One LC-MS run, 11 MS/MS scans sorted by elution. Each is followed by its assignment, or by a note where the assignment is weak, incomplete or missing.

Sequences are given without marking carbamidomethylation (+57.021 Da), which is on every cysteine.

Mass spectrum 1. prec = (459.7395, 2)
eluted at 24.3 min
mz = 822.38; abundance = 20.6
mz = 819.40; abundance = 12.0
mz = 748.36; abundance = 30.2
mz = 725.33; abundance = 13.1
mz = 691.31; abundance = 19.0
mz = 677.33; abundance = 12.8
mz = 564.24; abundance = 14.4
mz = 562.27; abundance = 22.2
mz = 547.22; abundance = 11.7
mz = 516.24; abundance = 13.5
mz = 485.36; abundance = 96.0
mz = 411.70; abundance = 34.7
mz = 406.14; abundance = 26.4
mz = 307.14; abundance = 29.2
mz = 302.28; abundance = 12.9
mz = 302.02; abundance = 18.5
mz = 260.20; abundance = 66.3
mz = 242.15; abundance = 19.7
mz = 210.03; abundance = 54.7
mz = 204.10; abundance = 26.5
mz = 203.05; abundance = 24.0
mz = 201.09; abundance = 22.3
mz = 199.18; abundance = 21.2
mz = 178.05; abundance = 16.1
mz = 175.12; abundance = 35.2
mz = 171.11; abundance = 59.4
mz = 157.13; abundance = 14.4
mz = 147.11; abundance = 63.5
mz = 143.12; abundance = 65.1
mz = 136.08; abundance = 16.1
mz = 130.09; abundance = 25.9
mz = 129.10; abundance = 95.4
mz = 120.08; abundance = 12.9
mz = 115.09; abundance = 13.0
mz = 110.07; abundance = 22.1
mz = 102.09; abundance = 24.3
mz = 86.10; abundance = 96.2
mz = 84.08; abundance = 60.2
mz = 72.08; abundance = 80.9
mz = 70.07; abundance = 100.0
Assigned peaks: [(86.10, "imm L/I"), (129.10, "y1-H2O"), (72.08, "imm V"), (143.12, "a2"), (147.11, "y1"), (84.08, "imm K-NH3"), (171.11, "b2"), (748.36, "y6"), (307.14, "y2"), (130.09, "y1-NH3"), (242.15, "b3"), (564.24, "y4"), (677.33, "y5"), (819.40, "y7"), (547.22, "y4-NH3")]
Ranking:
#1 VAALQECK (prob. 0.99)
Taxon: Ectocarpus siliculosus

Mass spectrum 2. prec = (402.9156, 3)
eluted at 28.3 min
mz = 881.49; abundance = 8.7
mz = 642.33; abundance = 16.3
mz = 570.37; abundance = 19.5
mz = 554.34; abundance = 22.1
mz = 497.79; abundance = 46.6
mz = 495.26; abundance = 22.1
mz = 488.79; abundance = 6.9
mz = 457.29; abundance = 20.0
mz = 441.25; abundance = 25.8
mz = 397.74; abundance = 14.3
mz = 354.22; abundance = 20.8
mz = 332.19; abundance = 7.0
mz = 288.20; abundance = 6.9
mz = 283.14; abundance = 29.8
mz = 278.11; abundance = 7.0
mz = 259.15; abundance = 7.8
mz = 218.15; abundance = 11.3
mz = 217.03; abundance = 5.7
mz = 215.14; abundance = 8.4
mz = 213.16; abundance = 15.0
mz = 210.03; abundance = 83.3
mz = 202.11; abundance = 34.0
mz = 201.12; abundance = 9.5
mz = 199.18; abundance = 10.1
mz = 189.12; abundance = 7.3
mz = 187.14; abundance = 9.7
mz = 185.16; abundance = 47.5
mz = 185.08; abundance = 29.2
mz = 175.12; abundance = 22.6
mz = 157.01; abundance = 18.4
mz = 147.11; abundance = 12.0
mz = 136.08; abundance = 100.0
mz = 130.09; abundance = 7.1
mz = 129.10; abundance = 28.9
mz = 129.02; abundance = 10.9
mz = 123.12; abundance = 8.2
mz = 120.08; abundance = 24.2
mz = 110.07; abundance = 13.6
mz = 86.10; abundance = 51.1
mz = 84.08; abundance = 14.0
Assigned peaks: [(86.10, "imm L/I"), (185.16, "a2"), (497.79, "y9++"), (129.10, "y1-H2O"), (441.25, "y8++"), (554.34, "y10++"), (354.22, "y6++"), (457.29, "y4"), (570.37, "y5"), (213.16, "b2"), (397.74, "y7++"), (84.08, "imm K-NH3"), (110.07, "imm H"), (147.11, "y1"), (881.49, "y8"), (130.09, "y1-NH3"), (488.79, "y9-H2O++")]
Ranking:
#1 VLLSSHLGRPK (prob. 0.99)
Taxon: Ectocarpus siliculosus

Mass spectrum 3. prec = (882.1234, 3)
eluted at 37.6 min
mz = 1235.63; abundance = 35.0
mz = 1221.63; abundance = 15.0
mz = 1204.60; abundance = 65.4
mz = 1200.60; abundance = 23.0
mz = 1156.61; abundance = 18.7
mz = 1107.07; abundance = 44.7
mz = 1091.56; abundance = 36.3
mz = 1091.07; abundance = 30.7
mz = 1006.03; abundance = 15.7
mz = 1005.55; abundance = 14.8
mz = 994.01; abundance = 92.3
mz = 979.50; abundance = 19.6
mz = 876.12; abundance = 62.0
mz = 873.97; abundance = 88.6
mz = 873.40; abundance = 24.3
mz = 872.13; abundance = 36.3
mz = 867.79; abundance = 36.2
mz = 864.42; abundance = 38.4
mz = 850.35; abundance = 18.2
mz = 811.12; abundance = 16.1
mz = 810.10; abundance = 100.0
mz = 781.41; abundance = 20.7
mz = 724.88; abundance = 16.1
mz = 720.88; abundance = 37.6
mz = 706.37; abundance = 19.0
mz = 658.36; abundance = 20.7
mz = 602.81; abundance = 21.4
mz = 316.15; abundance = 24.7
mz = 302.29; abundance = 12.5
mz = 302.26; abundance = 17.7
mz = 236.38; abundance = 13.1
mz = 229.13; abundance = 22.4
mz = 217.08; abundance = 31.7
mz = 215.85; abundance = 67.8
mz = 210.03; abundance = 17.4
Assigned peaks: [(994.01, "y19++"), (1204.60, "y12"), (876.12, "prec-H2O+++"), (1107.07, "y21-NH3++"), (720.88, "b13++"), (1235.63, "b24++"), (217.08, "b2"), (1091.07, "b21++"), (316.15, "b3"), (229.13, "y2-NH3"), (602.81, "y12++"), (658.36, "b6"), (979.50, "y10"), (706.37, "y7"), (1156.61, "y22-NH3++")]
Ranking:
#1 SEVVSRPQSQVSRPQSSVAGNFAAR (prob. 0.90)
Taxon: Ectocarpus siliculosus

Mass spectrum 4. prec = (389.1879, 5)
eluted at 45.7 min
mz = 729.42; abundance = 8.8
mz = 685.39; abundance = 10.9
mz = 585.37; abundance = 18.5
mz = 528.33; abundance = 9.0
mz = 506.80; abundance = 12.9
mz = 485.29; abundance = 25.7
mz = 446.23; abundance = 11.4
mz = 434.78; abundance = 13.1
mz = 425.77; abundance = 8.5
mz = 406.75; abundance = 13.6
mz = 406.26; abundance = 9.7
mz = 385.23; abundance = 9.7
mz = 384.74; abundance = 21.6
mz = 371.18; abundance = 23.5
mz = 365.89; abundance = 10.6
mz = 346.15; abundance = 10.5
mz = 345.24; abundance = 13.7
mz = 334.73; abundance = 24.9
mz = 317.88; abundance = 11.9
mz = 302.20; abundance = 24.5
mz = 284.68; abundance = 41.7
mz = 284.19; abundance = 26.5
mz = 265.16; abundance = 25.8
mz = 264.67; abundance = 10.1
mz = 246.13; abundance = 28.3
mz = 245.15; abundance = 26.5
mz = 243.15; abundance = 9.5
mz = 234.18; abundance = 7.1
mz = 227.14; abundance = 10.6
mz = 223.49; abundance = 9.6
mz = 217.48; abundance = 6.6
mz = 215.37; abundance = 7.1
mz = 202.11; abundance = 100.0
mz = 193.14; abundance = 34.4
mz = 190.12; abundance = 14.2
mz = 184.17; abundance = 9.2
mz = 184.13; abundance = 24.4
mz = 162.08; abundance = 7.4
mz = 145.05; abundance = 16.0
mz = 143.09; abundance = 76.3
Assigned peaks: none
Ranking:
#1 AFSHFFSLANAADNHHR (prob. 0.60)

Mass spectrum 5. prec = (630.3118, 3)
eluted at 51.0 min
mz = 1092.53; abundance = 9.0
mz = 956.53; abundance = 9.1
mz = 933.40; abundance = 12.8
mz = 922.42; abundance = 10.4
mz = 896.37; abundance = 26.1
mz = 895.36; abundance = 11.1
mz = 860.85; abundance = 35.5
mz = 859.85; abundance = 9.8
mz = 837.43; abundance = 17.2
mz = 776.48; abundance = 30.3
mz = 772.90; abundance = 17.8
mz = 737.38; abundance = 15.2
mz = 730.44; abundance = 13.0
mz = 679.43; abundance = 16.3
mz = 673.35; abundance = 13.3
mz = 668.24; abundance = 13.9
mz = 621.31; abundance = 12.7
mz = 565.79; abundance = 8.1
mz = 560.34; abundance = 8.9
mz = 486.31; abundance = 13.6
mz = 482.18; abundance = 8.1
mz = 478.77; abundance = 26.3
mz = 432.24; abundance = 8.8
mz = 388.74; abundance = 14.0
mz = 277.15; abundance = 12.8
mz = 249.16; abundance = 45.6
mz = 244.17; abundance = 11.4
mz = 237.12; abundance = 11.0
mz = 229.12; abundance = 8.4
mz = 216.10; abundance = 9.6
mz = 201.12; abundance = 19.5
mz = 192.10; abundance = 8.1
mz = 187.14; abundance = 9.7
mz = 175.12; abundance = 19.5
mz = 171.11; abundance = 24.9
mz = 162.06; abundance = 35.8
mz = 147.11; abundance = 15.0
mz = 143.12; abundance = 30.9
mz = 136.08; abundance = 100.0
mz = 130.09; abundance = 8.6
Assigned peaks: [(478.77, "y8++"), (201.12, "a2"), (175.12, "y1"), (730.44, "y6"), (933.40, "b8"), (956.53, "y8"), (560.34, "y4"), (432.24, "y3"), (229.12, "b2")]
Ranking:
#1 DLTKDMNDPEAVKWAR (prob. 0.90)
Taxon: Ectocarpus siliculosus

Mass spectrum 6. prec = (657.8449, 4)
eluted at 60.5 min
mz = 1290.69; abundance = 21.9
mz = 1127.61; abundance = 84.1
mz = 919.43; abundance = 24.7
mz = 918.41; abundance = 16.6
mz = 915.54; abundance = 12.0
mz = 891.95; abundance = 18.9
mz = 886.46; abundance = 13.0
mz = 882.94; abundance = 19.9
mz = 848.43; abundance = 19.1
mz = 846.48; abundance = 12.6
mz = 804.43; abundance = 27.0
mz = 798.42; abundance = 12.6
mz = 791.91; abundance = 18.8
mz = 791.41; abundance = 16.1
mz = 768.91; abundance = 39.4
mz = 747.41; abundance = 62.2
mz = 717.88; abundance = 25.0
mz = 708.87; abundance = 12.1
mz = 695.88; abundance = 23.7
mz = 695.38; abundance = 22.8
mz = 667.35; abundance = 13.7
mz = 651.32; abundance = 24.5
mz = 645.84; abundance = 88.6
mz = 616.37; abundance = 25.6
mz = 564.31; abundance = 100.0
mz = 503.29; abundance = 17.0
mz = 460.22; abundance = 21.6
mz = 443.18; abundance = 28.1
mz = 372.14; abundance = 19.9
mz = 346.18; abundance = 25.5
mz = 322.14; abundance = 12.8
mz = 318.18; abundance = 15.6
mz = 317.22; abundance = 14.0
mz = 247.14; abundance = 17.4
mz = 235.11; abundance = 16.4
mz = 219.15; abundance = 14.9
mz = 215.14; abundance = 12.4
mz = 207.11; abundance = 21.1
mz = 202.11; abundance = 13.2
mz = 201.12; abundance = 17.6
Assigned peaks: [(747.41, "y7"), (616.37, "y6"), (717.88, "b13++"), (882.94, "b16-H2O++"), (848.43, "b15++"), (891.95, "b16++"), (791.91, "b14++ isotope"), (503.29, "y5"), (791.41, "b14++"), (317.22, "y3"), (667.35, "b12++"), (846.48, "y8"), (708.87, "b13-H2O++")]
Ranking:
#1 AKQEAHNDRIVATFNSVMLADGLK (prob. 0.90)
Taxon: Ectocarpus siliculosus

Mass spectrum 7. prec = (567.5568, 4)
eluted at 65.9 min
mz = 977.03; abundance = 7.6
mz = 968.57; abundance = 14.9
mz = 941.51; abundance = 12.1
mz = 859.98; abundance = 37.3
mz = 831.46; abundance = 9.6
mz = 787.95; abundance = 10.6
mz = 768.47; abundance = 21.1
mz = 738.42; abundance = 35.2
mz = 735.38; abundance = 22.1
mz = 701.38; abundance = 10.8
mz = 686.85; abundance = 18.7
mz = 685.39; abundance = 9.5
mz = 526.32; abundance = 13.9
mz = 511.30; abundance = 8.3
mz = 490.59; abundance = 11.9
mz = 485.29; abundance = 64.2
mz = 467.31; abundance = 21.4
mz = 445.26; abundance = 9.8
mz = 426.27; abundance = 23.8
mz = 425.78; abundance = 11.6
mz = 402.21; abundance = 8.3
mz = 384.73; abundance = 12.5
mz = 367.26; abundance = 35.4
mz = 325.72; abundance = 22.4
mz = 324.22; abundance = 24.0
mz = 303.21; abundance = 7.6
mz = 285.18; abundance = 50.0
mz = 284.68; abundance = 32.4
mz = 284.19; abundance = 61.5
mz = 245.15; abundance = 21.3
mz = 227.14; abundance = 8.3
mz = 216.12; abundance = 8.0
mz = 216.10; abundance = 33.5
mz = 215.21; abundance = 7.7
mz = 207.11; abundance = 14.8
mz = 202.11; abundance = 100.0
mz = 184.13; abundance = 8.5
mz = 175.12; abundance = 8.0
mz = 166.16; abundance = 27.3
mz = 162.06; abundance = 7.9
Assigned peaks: [(859.98, "y16++"), (738.42, "y13++"), (216.10, "b2"), (941.51, "y17++"), (787.95, "y14++"), (831.46, "y15++"), (303.21, "y3"), (977.03, "y18++")]
Ranking:
#1 SQVAYGSVGEVDRFEKLVGVK (prob. 0.90)
Taxon: Ectocarpus siliculosus

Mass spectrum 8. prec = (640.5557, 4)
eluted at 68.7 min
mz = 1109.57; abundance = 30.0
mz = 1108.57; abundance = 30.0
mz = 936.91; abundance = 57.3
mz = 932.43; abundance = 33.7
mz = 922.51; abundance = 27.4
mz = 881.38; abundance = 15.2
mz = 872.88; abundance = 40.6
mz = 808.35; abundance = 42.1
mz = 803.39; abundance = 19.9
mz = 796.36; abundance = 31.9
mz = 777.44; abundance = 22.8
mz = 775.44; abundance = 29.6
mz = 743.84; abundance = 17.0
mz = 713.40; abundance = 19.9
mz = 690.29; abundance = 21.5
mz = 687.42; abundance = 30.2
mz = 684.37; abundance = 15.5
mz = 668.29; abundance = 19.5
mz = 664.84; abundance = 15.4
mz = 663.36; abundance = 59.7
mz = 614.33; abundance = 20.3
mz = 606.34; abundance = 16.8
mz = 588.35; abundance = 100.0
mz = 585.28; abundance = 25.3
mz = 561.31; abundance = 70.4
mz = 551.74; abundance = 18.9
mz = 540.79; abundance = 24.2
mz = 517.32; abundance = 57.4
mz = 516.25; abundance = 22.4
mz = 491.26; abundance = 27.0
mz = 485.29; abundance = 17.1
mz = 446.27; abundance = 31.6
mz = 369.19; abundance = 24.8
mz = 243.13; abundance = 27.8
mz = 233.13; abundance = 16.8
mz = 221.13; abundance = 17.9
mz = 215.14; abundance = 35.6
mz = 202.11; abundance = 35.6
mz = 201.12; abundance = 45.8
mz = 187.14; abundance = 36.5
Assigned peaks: [(588.35, "y6"), (517.32, "y5"), (936.91, "b16++"), (808.35, "b14++"), (872.88, "b15++"), (446.27, "y4"), (687.42, "y7"), (743.84, "b13++")]
Ranking:
#1 DMWHGDGSVRFPTEEQVAATVAR (prob. 0.90)
Taxon: Ectocarpus siliculosus

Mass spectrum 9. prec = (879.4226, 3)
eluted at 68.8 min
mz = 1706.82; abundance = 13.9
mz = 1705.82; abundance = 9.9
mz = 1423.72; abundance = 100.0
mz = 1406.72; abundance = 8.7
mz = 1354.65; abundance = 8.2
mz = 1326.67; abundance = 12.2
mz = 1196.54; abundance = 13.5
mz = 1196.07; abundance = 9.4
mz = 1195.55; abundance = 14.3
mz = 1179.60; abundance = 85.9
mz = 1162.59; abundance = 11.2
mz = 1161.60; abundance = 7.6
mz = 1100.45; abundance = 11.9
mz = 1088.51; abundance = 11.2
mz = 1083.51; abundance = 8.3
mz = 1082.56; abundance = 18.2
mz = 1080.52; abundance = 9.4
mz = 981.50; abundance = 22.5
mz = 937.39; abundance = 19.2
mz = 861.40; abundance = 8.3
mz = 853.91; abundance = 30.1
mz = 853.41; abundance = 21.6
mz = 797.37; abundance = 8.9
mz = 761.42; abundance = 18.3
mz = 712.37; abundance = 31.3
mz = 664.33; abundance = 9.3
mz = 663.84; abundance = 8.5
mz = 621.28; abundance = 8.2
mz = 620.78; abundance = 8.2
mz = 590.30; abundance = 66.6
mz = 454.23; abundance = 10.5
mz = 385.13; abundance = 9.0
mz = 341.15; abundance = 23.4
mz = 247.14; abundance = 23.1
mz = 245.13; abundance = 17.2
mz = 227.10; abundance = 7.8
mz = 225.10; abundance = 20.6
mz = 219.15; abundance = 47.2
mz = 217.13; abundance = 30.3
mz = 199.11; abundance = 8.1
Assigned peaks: [(1423.72, "y13"), (1179.60, "y11"), (590.30, "y11++"), (219.15, "a2"), (712.37, "y13++"), (217.13, "int PF-CO"), (247.14, "b2"), (981.50, "y9"), (937.39, "b9"), (761.42, "y7"), (1082.56, "y10"), (245.13, "int PF"), (1195.55, "y22++"), (1326.67, "y12"), (1100.45, "b10"), (454.23, "y8-NH3++"), (663.84, "y12++"), (199.11, "int PT")]
Ranking:
#1 VFSTNDGTDYIPFPTGYSGEVNKK (prob. 0.90)
Taxon: Ectocarpus siliculosus

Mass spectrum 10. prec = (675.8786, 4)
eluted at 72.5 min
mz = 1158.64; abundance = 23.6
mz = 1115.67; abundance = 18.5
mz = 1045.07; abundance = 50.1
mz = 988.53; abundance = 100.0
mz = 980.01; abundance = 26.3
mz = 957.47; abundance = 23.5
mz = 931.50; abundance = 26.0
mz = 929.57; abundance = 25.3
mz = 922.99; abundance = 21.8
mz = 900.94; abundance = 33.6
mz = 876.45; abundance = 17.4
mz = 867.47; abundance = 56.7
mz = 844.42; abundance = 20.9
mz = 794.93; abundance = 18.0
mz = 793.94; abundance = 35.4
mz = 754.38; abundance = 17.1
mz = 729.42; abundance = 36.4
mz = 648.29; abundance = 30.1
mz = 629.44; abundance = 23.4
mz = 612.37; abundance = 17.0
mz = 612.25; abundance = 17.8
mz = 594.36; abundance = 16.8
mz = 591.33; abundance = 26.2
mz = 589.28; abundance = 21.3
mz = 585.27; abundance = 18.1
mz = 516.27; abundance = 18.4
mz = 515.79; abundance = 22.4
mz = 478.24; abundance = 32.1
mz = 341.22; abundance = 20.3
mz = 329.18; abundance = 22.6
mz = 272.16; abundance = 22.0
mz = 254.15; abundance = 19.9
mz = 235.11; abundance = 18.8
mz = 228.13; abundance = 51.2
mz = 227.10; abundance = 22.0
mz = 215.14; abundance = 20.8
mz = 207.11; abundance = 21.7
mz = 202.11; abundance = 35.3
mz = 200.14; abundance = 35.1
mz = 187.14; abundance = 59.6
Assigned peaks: [(988.53, "y16++"), (187.14, "int TI-CO"), (867.47, "y14++"), (228.13, "int IN"), (1045.07, "y17++"), (729.42, "y12++"), (793.94, "y13++"), (200.14, "int IN-CO"), (980.01, "y16-NH3++"), (931.50, "y15++"), (1158.64, "y19++"), (629.44, "y5"), (329.18, "int TIN"), (272.16, "b3"), (922.99, "y15-NH3++"), (215.14, "int TI"), (341.22, "int INL"), (254.15, "b3-H2O"), (612.37, "b6"), (594.36, "b6-H2O")]
Ranking:
#1 VATINLINQFESQQKELDLKQIK (prob. 0.90)
Taxon: Ectocarpus siliculosus

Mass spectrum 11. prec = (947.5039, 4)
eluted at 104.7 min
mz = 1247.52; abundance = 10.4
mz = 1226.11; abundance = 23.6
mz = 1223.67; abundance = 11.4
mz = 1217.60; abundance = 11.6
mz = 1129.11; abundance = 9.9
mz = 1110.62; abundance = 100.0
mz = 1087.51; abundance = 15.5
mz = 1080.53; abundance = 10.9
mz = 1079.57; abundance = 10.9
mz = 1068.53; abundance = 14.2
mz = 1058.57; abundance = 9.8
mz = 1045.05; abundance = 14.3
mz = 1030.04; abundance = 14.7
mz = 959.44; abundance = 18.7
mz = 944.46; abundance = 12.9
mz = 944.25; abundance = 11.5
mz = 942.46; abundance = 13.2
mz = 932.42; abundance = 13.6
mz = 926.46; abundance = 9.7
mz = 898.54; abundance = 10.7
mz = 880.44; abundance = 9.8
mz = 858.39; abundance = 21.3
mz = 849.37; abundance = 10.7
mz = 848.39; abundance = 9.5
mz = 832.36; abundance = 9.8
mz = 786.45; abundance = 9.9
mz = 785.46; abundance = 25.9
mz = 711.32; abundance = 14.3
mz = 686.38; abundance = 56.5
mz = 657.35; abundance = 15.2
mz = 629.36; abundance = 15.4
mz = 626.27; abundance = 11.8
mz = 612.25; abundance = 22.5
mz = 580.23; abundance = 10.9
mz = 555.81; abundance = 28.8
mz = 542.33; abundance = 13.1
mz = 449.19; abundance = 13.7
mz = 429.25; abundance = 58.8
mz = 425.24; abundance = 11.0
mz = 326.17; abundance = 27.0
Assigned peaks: [(1110.62, "y11"), (429.25, "y4"), (686.38, "y7"), (555.81, "y11++"), (326.17, "int LPD"), (785.46, "y8"), (1226.11, "b25++"), (629.36, "y6"), (1068.53, "b22++"), (542.33, "y5"), (1217.60, "b25-NH3++"), (425.24, "int PDLV"), (580.23, "b6"), (849.37, "b9"), (898.54, "y9"), (832.36, "b9-NH3")]
Ranking:
#1 YANSGSPTAYVNSAAQLVGKGVISDILPDLVGSLPQGK (prob. 0.90)
Taxon: Ectocarpus siliculosus

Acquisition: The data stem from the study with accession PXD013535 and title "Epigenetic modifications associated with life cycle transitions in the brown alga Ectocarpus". Organism of origin: Ectocarpus siliculosus. The sample: strain: Ec32; material: histones from isolated nuclei; extract: acid-extracted histones, SDS-PAGE gel band, protease digest. Digestion was done with trypsin. Mass spectrometer: Q Exactive HF-X. Fragmentation method: HCD.